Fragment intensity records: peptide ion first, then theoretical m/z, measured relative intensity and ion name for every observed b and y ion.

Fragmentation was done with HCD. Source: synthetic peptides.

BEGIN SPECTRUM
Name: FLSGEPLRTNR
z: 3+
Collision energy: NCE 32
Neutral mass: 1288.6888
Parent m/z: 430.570
MZ	int	Ion
175.119	9	y1
261.160	3	b2
273.659	1	y4^2+
289.162	1	y2
378.727	17	y6^2+
390.210	2	y3
443.249	1	y7^2+
471.759	7	y8^2+
515.275	100	y9^2+
571.817	23	y10^2+
659.395	1	y5
756.448	1	y6
942.512	1	y8
END SPECTRUM

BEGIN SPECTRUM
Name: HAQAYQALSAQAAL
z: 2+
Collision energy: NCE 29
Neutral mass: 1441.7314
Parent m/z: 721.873
MZ	int	Ion
132.102	10	y1
203.139	15	y2
209.103	8	b2
274.176	7	y3
337.162	5	b3
385.683	52	b7^2+
402.235	6	y4
408.199	9	b4
442.225	50	b8^2+
473.272	1	y5
485.741	48	b9^2+
521.259	10	b10^2+
560.304	2	y6
571.262	16	b5
585.289	11	b11^2+
620.807	100	b12^2+
656.326	3	b13^2+
673.388	1	y7
699.321	29	b6
770.358	57	b7
883.442	62	b8
970.474	24	b9
1041.511	19	b10
1169.570	14	b11
1240.607	6	b12
1311.644	2	b13
END SPECTRUM

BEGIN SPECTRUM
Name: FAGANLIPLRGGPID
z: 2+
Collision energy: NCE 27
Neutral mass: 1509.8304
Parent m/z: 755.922
MZ	int	Ion
134.045	1	y1
219.113	4	b2
247.129	1	y2
276.134	9	b3
344.182	2	y3
347.171	5	b4
412.735	1	y8^2+
458.225	1	y5
461.214	4	b5
469.277	3	y9^2+
574.298	15	b6
584.335	1	b12^2+
614.326	2	y6
632.862	1	b13^2+
646.870	1	y13^2+
682.388	1	y14^2+
687.382	10	b7
689.404	1	b14^2+
727.410	1	y7
784.435	1	b8
824.462	100	y8
897.519	1	b9
937.547	24	y9
1050.631	7	y10
1053.620	1	b10
1110.642	1	b11
1164.674	9	y11
1167.663	2	b12
1235.711	1	y12
1292.732	3	y13
1363.769	1	y14
END SPECTRUM

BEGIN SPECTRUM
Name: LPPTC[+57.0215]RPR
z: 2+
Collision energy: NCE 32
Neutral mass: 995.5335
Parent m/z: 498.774
MZ	int	Ion
175.119	19	y1
211.144	12	b2
272.172	9	y2
393.706	17	y6^2+
442.232	100	y7^2+
786.404	51	y6
END SPECTRUM

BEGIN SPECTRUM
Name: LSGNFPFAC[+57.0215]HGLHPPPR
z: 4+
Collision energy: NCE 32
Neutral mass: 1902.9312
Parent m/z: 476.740
MZ	int	Ion
175.119	7	y1
201.123	16	b2
233.642	20	y4^2+
258.145	1	b3
272.172	7	y2
302.172	3	y5^2+
369.224	19	y3
372.188	2	b4
381.194	1	y10^3+
387.224	2	y7^2+
430.217	3	y11^3+
455.754	11	y8^2+
462.568	38	y12^3+
466.277	100	y4
511.591	8	y13^3+
519.256	4	b5
535.769	16	y9^2+
571.288	37	y10^2+
603.336	16	y5
616.309	2	b6
644.822	43	y11^2+
693.348	99	y12^2+
716.420	4	y6
766.883	7	y13^2+
773.442	17	y7
910.501	10	y8
1070.531	3	y9
1141.568	3	y10
1288.637	2	y11
END SPECTRUM